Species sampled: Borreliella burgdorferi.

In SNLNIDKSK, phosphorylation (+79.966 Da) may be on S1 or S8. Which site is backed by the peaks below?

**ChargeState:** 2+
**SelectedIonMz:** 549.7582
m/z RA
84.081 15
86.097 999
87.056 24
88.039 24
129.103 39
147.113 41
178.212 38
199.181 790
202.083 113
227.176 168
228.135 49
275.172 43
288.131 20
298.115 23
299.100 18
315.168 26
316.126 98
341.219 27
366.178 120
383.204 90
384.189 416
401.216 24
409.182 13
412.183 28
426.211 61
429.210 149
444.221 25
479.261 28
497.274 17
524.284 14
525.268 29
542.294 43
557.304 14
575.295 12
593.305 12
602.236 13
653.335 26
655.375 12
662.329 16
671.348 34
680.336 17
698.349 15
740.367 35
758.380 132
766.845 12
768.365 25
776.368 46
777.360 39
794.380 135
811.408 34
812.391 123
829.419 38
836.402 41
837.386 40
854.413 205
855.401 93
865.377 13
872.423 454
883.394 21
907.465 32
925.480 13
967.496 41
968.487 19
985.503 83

Localization to S8 is in line with b2 at 202.083, b4 at 429.210 and b5 at 542.294; localization to S1 is not. The location is S8: SNLNIDKS[+79.9663]K.

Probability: 99%
Peak annotations: {"imm. K-NH3": 84.081, "imm. L/I": 86.097, "imm. N": 87.056, "imm. D": 88.039, "y1-H2O": 129.103, "y1": 147.113, "b2": 202.083, "b3": 315.168, "int(LNI)": 341.219, "a4": 401.216, "b4-NH3": 412.183, "b4": 429.210, "b5-H2O": 524.284, "b5-NH3": 525.268, "b5": 542.294}